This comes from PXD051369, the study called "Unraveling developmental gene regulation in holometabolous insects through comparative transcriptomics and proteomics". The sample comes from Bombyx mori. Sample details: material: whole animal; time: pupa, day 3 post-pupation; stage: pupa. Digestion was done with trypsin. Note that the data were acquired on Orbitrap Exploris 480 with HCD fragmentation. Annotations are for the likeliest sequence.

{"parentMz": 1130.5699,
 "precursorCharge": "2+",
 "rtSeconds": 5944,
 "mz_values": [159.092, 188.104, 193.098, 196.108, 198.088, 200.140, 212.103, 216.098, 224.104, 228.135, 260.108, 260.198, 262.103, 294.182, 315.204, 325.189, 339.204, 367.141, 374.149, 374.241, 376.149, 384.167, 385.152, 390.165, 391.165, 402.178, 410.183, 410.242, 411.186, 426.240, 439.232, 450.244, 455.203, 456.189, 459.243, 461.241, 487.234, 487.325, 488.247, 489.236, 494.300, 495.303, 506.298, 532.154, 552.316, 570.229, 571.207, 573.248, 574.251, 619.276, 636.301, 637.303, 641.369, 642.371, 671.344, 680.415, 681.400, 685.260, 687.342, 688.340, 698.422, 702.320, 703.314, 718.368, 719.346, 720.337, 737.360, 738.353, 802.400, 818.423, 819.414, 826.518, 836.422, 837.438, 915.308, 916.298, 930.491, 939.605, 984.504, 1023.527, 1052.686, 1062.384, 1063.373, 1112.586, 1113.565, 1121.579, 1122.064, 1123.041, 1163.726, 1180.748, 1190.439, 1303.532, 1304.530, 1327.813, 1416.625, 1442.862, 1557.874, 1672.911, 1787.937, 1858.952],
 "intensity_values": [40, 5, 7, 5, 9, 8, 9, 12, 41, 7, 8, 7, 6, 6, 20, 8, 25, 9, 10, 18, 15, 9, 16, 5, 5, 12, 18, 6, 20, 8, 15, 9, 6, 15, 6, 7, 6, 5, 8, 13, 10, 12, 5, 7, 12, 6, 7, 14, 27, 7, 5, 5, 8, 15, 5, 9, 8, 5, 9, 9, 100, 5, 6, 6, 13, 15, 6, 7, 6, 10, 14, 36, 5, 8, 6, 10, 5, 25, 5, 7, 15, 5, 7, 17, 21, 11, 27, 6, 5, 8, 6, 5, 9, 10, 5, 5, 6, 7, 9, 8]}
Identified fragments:
- 260.198: y2
- 374.241: y3
- 487.325: y4
- 698.422: y6
- 826.518: y7
- 939.605: y8
- 1052.686: y9
- 1180.748: y10
- 1327.813: y11
- 1557.874: y13
- 1672.911: y14
- 1787.937: y15
- 1858.952: y16
- 216.098: b2
- 402.178: b3
- 681.400: y6-NH3
- 1163.726: y10-NH3
- 198.088: b2-H2O
- 384.167: b3-H2O
- 385.152: b3-NH3
- 455.203: b4-H2O
- 456.189: b4-NH3
- 570.229: b5-H2O
- 685.260: b6-H2O
- 915.308: b8-H2O
- 916.298: b8-NH3
- 1062.384: b9-H2O
- 1063.373: b9-NH3
- 1190.439: b10-H2O
- 1303.532: b11-H2O
- 188.104: a2
- 1122.064: precursor-NH3²⁺
- 200.140: internal-NI-CO
- 212.103: internal-PN
- 228.135: internal-NI
- 325.189: internal-PNI
- 391.165: internal-DFQ
- 439.232: internal-PNIN
- 552.316: internal-PNINI
- 159.092: imm. W
Assignment: QSWADDDDFQILKPNINIK (99%)
Modifications: none
Calculated mass: 2259.1172 Da
Error: +3.6 ppm
Explained intensity: 47%
Backbone bonds with an ion: 14 of 18
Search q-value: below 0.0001
Source protein: protein-glutamine gamma-glutamyltransferase (A0A8R2R716)
Protein positions: 586-604
Neutral mass: 2259.125 Da